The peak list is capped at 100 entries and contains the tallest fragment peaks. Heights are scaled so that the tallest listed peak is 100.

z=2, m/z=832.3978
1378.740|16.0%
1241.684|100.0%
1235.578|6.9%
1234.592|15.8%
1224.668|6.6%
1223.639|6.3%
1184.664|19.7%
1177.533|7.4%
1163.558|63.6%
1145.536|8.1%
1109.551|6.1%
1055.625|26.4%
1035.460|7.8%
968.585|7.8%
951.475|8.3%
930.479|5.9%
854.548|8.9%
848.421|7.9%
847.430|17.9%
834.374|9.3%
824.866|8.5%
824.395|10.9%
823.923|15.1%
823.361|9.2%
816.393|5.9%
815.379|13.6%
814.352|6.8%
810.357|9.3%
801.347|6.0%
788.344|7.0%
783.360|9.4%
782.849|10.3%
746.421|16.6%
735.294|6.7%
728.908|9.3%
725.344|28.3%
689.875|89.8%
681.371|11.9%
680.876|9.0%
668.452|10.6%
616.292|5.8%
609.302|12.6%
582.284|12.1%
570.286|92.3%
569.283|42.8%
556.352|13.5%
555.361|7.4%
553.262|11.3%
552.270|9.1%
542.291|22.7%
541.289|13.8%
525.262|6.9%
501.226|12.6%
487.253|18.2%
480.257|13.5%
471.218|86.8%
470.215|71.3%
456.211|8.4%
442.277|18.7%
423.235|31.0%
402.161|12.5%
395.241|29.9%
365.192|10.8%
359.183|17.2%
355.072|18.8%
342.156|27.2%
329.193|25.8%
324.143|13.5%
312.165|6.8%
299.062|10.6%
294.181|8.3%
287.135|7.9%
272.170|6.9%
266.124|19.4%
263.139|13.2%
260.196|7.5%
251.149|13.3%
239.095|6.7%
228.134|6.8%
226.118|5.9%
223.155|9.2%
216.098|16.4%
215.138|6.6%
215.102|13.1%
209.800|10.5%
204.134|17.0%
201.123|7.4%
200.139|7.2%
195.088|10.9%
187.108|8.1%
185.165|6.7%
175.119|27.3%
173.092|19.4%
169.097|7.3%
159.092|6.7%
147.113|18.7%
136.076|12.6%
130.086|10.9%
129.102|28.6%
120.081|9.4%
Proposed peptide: VDTNAPDLSLEGPEGK with a sodium ion in place of a proton (+21.982 Da) (unlocalised)
Probability correct: 0.90
From protein: Neuroblast differentiation-associated protein AHNAK (AHNAK, Q09666)
Position in protein: 1034-1049
What each peak is: 129.102 [y1-H2O]; 130.086 [y1-NH3]; 147.113 [y1]; 187.108 [a2]; 204.134 [y2]; 215.102 [b2]; 470.215 [y5-NH3]; 487.253 [y5]; 501.226 [b5]; 582.284 [y11^2]; 616.292 [y6]; 725.344 [y14^2]; 735.294 [b7]; 782.849 [y15^2]; 1145.536 [y11-H2O]; 1163.558 [y11]; 1177.533 [b11]; 1234.592 [y12]

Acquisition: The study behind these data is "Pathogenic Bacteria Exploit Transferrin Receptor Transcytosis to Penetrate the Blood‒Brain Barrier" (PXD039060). The material is from Homo sapiens. The sample: strain: HBMEC (human brain microvascular endothelial cells). Proteolysis: trypsin. Fragmentation: HCD; instrument: Q Exactive HF.